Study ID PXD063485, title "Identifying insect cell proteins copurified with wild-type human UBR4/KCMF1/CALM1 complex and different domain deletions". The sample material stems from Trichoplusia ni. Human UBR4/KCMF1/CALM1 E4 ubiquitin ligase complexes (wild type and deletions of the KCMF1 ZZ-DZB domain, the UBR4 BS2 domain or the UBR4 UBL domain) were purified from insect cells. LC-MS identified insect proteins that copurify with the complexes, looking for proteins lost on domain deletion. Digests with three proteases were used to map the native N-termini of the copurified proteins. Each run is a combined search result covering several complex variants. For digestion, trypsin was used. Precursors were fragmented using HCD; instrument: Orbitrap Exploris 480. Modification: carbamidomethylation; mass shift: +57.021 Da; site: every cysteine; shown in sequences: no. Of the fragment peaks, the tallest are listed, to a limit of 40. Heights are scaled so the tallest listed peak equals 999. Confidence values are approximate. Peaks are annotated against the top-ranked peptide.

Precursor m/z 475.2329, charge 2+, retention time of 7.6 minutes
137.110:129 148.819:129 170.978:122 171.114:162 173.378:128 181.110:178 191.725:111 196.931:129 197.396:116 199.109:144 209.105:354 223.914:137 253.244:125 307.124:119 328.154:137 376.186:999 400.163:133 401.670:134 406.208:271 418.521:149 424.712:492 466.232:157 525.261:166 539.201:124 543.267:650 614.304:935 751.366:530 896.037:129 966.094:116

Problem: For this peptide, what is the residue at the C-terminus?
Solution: Arginine [R].

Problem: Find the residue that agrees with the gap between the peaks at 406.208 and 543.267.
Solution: It works out to 137.059, which fits histidine (H) (residue mass 137.059).

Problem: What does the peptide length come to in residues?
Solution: Residues: 9.

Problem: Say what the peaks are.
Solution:
- 171.114: a2
- 181.110: int. HA-28
- 199.109: b2
- 209.105: int. HA
- 376.186: y7^2
- 406.208: y4
- 424.712: y8^2
- 466.232: p-18^2
- 525.261: y5-18
- 543.267: y5
- 614.304: y6
- 751.366: y7

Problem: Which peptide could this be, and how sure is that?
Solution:
- TPHAHSSGR 0.99